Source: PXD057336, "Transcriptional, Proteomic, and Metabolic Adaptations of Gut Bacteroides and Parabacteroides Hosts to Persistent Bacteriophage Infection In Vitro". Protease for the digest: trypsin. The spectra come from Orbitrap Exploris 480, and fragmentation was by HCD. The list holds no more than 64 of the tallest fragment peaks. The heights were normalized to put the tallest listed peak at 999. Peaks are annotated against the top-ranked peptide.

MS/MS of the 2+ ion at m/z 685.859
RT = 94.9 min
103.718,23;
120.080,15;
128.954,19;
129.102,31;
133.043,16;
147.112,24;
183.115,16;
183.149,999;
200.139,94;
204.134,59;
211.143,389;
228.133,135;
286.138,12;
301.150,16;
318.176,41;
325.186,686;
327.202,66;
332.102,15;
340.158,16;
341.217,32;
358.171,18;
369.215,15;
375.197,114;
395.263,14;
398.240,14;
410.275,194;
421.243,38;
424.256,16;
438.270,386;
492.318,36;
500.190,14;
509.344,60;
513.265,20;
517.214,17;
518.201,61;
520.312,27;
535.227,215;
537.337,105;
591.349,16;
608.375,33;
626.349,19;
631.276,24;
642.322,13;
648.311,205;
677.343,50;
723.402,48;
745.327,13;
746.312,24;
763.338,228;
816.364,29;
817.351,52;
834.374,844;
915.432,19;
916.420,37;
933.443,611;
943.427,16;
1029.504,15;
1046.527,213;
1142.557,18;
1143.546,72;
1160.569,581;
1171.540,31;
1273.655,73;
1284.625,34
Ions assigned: y1 at 147.11; y2 at 204.13; y3 at 318.18; y4 at 375.20; y5 at 535.23; y6 at 648.31; y7 at 763.34; y8 at 834.37; y9 at 933.44; y10 at 1046.53; y11 at 1160.57; y12 at 1273.66; b2 at 211.14; b3 at 325.19; b4 at 438.27; b5 at 537.34; b6 at 608.38; b7 at 723.40; y1-H2O at 129.10; y3-NH3 at 301.15; y4-NH3 at 358.17; y5-NH3 at 518.20; y7-H2O at 745.33; y7-NH3 at 746.31; y8-H2O at 816.36; y8-NH3 at 817.35; y9-H2O at 915.43; y9-NH3 at 916.42; y10-NH3 at 1029.50; y11-H2O at 1142.56; y11-NH3 at 1143.55; b4-NH3 at 421.24; b5-NH3 at 520.31; b6-NH3 at 591.35; a2 at 183.15; a4 at 410.28; a5 at 509.34; prec-NH3(2+) at 677.34; internal IN-CO at 200.14; internal IN at 228.13; internal VAD at 286.14; internal NLV at 327.20; internal C[+57.0215]GN at 332.10; internal INL at 341.22; internal NLVA at 398.24; imm C(cam) at 133.04
Assignment: PINLVADIC[+57.0215]GNGK, probability 99%
PTMs: carbamidomethylation on C9
Explained intensity: 95%
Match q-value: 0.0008
Precursor neutral mass: 1369.703 Da
Residues the ladder does not order: none